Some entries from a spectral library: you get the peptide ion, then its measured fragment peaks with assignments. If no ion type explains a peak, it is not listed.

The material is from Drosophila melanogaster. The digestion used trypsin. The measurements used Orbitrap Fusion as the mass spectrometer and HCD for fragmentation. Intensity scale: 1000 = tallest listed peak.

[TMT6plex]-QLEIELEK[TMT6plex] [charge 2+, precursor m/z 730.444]
230.17 Th, 1000 = intact tag
330.23 Th, 158 = a1
358.23 Th, 417 = b1
376.28 Th, 777 = y1
443.32 Th, 58 = a2
471.31 Th, 183 = b2
505.32 Th, 182 = y2
572.36 Th, 71 = a3
600.36 Th, 447 = b3
618.40 Th, 211 = y3
713.44 Th, 179 = b4
721.93 Th, 78 = precursor-NH3^2+
747.45 Th, 205 = y4
814.49 Th, 43 = a5
842.48 Th, 298 = b5
860.53 Th, 171 = y5
955.57 Th, 118 = b6
989.57 Th, 138 = y6
1084.61 Th, 113 = b7
1102.66 Th, 153 = y7
Estimated confidence: 0.99

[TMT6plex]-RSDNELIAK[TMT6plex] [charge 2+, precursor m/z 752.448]
230.17 Th, 571 = intact tag
376.28 Th, 348 = y1
386.27 Th, 163 = b1
447.31 Th, 339 = y2
560.40 Th, 145 = y3
571.30 Th, 148 = b3-NH3
588.33 Th, 553 = b3
673.48 Th, 158 = y4
702.37 Th, 59 = b4
743.44 Th, 193 = precursor-H2O^2+
743.94 Th, 1000 = precursor-NH3^2+
803.42 Th, 94 = a5
814.39 Th, 148 = b5-NH3
831.42 Th, 168 = b5
916.57 Th, 257 = y6
927.47 Th, 155 = b6-NH3
944.50 Th, 85 = b6
1029.59 Th, 95 = a7
1040.56 Th, 104 = b7-NH3
1057.59 Th, 85 = b7
1100.63 Th, 81 = a8
1111.60 Th, 55 = b8-NH3
1118.63 Th, 121 = y8
1128.62 Th, 89 = b8
Estimated confidence: 0.99

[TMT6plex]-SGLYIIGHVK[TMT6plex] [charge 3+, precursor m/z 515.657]
136.08 Th, 139 = immonium Y
167.09 Th, 65 = internal GH-CO
195.09 Th, 113 = internal GH
209.14 Th, 51 = internal HV-CO
230.17 Th, 160 = intact tag
237.13 Th, 35 = internal HV
294.16 Th, 28 = internal GHV
306.71 Th, 182 = y3^2+
308.17 Th, 33 = internal IGH
335.22 Th, 103 = y4^2+
374.22 Th, 63 = b2
376.28 Th, 576 = y1
391.76 Th, 28 = y5^2+
459.31 Th, 86 = a3
475.34 Th, 613 = y2
487.31 Th, 453 = b3
535.81 Th, 23 = b8^2+
612.40 Th, 150 = y3
622.38 Th, 148 = a4
650.37 Th, 1000 = b4
669.43 Th, 409 = y4
735.46 Th, 110 = a5
763.46 Th, 489 = b5
782.51 Th, 126 = y5
876.54 Th, 101 = b6
933.56 Th, 198 = b7
Estimated confidence: 0.99

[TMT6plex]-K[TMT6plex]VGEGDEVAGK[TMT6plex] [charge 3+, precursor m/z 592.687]
230.17 Th, 614 = intact tag
294.22 Th, 174 = b1^2+
343.75 Th, 92 = b2^2+
372.26 Th, 87 = b3^2+
376.28 Th, 137 = y1
433.30 Th, 427 = y2
436.79 Th, 201 = b4^2+
465.30 Th, 63 = b5^2+
504.34 Th, 644 = y3
522.81 Th, 1000 = b6^2+
586.69 Th, 85 = precursor-H2O^3+
587.33 Th, 580 = b7^2+
587.43 Th, 76 = b1
603.41 Th, 168 = y4
636.87 Th, 148 = b8^2+
672.39 Th, 65 = b9^2+
714.44 Th, 39 = y5-H2O
732.45 Th, 125 = y5
904.50 Th, 52 = y7
1044.62 Th, 39 = b6
Estimated confidence: 0.99

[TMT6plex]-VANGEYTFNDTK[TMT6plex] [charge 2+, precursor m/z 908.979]
230.17 Th, 1000 = intact tag
301.24 Th, 335 = a1
329.24 Th, 404 = b1
372.28 Th, 48 = a2
376.28 Th, 212 = y1
400.28 Th, 223 = b2
477.32 Th, 675 = y2
486.32 Th, 49 = a3
514.32 Th, 181 = b3
571.34 Th, 98 = b4
592.35 Th, 112 = y3
672.39 Th, 145 = a5
700.38 Th, 329 = b5
706.39 Th, 151 = y4
835.45 Th, 73 = y5-H2O
853.46 Th, 131 = y5
863.45 Th, 164 = b6
899.97 Th, 34 = precursor-H2O^2+
900.47 Th, 88 = precursor-NH3^2+
936.50 Th, 48 = y6-H2O
946.48 Th, 35 = b7-H2O
954.51 Th, 125 = y6
964.49 Th, 116 = b7
1111.56 Th, 43 = b8
1117.57 Th, 92 = y7
1225.61 Th, 42 = b9
1303.64 Th, 54 = y9
1340.63 Th, 120 = b10
1417.68 Th, 35 = y10
1488.72 Th, 66 = y11
Estimated confidence: 0.99